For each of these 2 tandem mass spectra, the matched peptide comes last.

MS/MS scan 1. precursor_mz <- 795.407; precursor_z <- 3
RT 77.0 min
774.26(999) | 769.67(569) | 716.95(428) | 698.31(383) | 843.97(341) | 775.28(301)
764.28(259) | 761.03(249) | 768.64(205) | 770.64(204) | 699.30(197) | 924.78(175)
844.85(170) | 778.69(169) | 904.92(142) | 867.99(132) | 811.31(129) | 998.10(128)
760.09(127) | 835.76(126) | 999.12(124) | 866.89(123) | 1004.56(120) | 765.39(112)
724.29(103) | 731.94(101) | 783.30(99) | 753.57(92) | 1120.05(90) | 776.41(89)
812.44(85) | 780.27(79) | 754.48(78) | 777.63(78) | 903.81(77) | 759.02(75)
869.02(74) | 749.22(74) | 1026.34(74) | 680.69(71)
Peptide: FGNAFLNRFMC(cam)SQLPNQVLK
Confidence in the match: high, 90%
Explained peaks: y6 at 698.31; y6 isotope at 699.30; b7 at 764.28; b7 isotope at 765.39; y7 or y13++ at 811.31; b14++ at 843.97; y14++ at 867.99; y15++ at 924.78; y16++ at 998.10; b17-H2O++ at 1004.56; y9 at 1026.34

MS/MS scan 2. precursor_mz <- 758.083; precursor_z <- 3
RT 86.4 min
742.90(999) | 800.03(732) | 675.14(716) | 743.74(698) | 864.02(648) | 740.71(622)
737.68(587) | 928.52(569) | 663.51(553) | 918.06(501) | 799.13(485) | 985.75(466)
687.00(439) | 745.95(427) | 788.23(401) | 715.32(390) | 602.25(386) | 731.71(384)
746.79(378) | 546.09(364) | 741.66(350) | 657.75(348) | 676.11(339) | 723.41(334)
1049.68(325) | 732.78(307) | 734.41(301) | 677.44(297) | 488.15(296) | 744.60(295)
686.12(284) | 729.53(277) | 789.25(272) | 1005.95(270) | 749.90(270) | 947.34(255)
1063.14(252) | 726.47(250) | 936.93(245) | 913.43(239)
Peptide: TRDSGLFGIPLTILLEQDQR
Confidence in the match: high, 90%
Explained peaks: y4 at 546.09; y11++ at 663.51; y5 at 675.14; y5 isotope at 676.11; b13-H2O++ at 677.44; b13++ at 686.12; b14++ at 742.90; y6 at 788.23; b16++ at 864.02; b9 at 947.34; b18++ at 985.75; b19++ at 1049.68

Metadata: enzyme=trypsin. Fragmentation technique: CID. The fragment scans are low resolution (about ±0.5 m/z).